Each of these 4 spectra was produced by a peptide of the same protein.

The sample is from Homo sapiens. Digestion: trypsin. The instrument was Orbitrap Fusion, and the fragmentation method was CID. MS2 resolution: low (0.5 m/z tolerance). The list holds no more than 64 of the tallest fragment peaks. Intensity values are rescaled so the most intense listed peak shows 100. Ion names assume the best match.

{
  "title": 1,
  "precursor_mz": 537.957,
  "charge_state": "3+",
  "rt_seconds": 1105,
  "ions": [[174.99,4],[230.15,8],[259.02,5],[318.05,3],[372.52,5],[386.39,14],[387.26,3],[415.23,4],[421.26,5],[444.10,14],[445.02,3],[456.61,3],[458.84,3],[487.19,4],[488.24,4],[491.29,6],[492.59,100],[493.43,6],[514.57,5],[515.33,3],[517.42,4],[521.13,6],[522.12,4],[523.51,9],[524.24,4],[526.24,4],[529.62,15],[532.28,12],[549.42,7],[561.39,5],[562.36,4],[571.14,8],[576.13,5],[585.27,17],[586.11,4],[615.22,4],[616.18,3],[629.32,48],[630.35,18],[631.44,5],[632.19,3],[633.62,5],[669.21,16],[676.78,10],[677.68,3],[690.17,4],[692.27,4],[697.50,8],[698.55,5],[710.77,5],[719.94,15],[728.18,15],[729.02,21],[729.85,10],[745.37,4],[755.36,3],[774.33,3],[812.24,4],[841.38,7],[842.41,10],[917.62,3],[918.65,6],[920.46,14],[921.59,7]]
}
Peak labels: y1 +R (174.99) | y4 +PAT (444.10) | y6 +GQ (629.32) | y8 +PD (841.38) | y8++ (421.26) | b2 +[+229.1629]-AW (487.19) | b3 +Q (615.22) | b4++ +R (386.39) | b6++ +PD (492.59) | b8++ +GQ (585.27) | b10++ +PA (669.21) | precursor-H2O+++ (532.28) | y4 isotope (445.02) | y6 isotope (630.35)
Potential peptides:
1. [+229.1629]-AWQRPDGQPATR: 0.99

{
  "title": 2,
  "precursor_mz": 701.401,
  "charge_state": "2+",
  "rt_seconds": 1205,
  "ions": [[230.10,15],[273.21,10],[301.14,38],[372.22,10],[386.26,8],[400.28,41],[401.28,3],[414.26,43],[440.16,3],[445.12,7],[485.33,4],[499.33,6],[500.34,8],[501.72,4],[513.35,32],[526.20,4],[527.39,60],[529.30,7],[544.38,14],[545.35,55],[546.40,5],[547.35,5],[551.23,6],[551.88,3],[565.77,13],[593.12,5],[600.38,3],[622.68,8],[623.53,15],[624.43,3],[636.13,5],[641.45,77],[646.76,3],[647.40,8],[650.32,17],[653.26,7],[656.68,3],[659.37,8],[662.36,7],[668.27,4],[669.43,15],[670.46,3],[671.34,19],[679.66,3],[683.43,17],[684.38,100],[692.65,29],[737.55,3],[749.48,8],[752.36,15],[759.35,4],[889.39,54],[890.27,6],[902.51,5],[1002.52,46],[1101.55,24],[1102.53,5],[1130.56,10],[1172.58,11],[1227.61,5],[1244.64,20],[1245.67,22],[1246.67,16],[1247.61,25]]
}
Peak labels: y4 (386.26) | y6 +GG (500.34) | y7 +H[+15.9949] (653.26) | y8 +V (752.36) | y9 +H (889.39) | y9++ (445.12) | y10 +L (1002.52) | y10++ (501.72) | y11 +V (1101.55) | y11++ (551.23) | b1 +[+229.1629]-A (301.14) | b2 +V (400.28) | b3 +L (513.35) | b4 +H (650.32) | b5 +V (749.48) | b6 +H[+15.9949] (902.51) | b10 (1130.56) | b10++ (565.77) | b11 +P (1227.61) | a1 (273.21) | a2 (372.22) | a3 (485.33) | precursor-H2O++ (692.65) | b2 isotope (401.28) | y9 isotope (890.27) | y11 isotope (1102.53)
Potential peptides:
1. [+229.1629]-AVLHVH[+15.9949]GGGGPR: 0.90

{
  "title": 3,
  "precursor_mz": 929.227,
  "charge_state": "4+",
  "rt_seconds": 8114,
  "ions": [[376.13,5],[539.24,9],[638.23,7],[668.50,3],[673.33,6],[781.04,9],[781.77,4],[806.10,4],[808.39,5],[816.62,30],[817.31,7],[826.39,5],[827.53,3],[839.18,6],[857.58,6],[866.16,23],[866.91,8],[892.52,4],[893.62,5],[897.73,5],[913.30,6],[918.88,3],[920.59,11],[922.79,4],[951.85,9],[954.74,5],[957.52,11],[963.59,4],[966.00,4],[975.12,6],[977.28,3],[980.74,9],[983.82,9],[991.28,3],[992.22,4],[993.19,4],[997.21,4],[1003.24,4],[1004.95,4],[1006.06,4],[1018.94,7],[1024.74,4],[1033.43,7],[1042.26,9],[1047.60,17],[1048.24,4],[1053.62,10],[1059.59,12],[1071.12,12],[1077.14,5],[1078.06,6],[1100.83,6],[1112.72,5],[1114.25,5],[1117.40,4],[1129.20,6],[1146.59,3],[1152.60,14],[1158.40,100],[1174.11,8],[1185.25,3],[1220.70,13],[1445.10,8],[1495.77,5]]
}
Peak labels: y1 +K[+229.1629] (376.13) | y2 +Y (539.24) | y4 +TW (826.39) | y11++ (781.04) | y12++ +A (816.62) | y13++ +V (866.16) | y16++ +NC[+57.0215]L (1059.59) | y24+++ (980.74) | y26+++ +SL (1047.60) | y27+++ +A (1071.12) | y30+++ +SSS (1158.40) | b20++ (1042.26) | b23++ +ASQ (1185.25) | b24++ +A (1220.70) | b28++ (1445.10) | y4-H2O (808.39) | b19-H2O++ or b19-NH3++ (983.82)
Potential peptides:
1. IESSSASLANGHTLDLNC[+57.0215]LVASQAPHTITWYK[+229.1629]: 0.99

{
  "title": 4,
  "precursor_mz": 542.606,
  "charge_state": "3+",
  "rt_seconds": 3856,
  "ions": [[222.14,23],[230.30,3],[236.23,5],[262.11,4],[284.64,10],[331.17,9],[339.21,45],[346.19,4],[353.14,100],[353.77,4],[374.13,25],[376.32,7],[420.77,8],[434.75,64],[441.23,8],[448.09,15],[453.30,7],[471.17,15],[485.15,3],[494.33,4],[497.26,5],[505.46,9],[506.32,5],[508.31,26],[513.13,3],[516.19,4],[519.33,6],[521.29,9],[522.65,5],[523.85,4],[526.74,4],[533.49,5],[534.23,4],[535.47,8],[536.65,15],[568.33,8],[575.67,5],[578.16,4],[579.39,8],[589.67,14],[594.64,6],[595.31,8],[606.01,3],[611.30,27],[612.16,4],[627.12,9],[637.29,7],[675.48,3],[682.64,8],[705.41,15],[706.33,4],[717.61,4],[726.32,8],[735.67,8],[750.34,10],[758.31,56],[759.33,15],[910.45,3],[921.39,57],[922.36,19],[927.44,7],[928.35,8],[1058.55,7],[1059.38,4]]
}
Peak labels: y2 +SR (262.11) | y3 +W (448.09) | y4 +Y (611.30) | y5 +F (758.31) | y6 +Y (921.39) | y7 +H (1058.55) | y8++ +P (578.16) | y9++ +P (627.12) | b2 +[+229.1629]-GS (374.13) | b3 +P (471.17) | b4 +P (568.33) | b4++ (284.64) | b5 +H (705.41) | b5++ (353.14) | b6++ +Y (434.75) | b7++ +F (508.31) | b8++ +Y (589.67) | b10++ +WS (726.32) | a2 (346.19) | precursor-H2O+++ (536.65) | y4 isotope (612.16) | b5 isotope (706.33) | y5 isotope (759.33) | y6 isotope (922.36) | y7 isotope (1059.38)
Potential peptides:
1. [+229.1629]-GSPPHYFYWSR: 0.99

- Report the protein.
  Basement membrane-specific heparan sulfate proteoglycan core protein (HSPG2, P98160).